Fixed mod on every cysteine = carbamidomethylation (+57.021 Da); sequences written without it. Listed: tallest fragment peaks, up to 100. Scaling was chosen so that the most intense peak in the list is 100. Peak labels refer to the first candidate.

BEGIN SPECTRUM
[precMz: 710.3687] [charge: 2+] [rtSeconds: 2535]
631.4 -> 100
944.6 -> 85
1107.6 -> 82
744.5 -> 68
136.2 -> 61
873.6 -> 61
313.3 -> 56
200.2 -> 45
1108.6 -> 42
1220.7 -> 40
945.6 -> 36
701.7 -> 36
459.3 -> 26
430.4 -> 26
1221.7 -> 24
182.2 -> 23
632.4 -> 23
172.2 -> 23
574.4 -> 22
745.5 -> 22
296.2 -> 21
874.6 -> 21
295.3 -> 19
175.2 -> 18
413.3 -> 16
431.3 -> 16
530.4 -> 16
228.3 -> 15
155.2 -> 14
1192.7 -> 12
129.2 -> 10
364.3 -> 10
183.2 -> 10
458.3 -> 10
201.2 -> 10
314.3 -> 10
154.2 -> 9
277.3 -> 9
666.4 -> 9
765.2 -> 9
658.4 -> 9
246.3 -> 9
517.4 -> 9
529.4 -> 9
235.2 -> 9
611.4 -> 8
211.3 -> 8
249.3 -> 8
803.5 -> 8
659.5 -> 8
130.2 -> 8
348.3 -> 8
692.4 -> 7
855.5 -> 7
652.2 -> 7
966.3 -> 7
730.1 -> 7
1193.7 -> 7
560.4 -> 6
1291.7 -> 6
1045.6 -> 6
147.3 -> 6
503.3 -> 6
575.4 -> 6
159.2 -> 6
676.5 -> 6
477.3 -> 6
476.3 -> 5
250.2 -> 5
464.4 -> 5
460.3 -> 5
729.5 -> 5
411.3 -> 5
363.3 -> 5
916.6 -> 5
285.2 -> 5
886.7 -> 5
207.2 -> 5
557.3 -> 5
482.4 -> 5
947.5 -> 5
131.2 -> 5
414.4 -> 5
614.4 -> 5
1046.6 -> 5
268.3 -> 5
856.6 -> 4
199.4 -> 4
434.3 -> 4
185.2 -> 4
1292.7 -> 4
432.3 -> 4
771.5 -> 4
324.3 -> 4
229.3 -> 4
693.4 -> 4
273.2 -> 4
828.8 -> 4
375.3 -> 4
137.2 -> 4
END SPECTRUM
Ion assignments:
175.2	y_1 +R
246.3	y_2 +A
430.4	y_4 +PS
517.4	y_5 +S
574.4	y_6 +G
631.4	y_7 +G
744.5	y_8 +L
873.6	y_9 +E
944.6	y_10 +A
1107.6	y_11 +Y
1220.7	y_12 +L
1291.7	y_13 +A
200.2	b_2 +QA
313.3	b_3 +L
476.3	b_4 +Y
676.5	b_6 +AE
228.3	y_2-H2O
413.3	y_4-NH3
557.3	y_6-NH3
614.4	y_7-NH3
855.5	y_9-H2O
182.2	b_2-H2O
295.3	b_3-H2O
296.2	b_3-NH3
458.3	b_4-H2O
459.3	b_4-NH3
529.4	b_5-H2O
530.4	b_5-NH3
658.4	b_6-H2O
771.5	b_7-H2O
172.2	a_2
285.2	a_3
701.7	precursor-H2O 2+
136.2	Imm-Y
414.4	y_4-NH3 isotope
460.3	b_4-NH3 isotope
575.4	y_6 isotope
632.4	y_7 isotope
745.5	y_8 isotope
874.6	y_9 isotope
945.6	y_10 isotope
1108.6	y_11 isotope
1221.7	y_12 isotope
1292.7	y_13 isotope
Leading candidate: QALYAELGGSPSAR - very strong, 99%
Mods: none
Formula: C61H98N18O21
Bonds covered: 12 of 13
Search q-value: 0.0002
Protein: Kinteoplast poly(A) polymerase complex 1 subunit (Tb11.01.7510, Q381K1)
Species: Trypanosoma brucei
Neutral mass: 1418.723 Da
Order not shown by the fragments: P11-S12

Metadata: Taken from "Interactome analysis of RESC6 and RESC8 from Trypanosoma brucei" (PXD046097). Source organism: Trypanosoma brucei. The study asks how the organizer protein RESC14 shapes protein interactions within the RNA editing substrate binding complex in Trypanosoma brucei mitochondria. RESC6 and RESC8 were TurboID-tagged in a RESC14 RNAi background, biotinylated mitochondrial proteins were pulled down with streptavidin, and the parental 29-13 cells served as the negative control. Sample conditions: strain: procyclic form 29-13; material: mitochondrial extract; extract: streptavidin pulldown of biotinylated proteins; genotype: RESC8-TurboID, RESC14 RNAi. Proteolysis was carried out with trypsin. Fragmentation by HCD; spectra measured on Orbitrap Fusion Lumos. Fragments were measured at unit resolution, so match them within 0.5 m/z.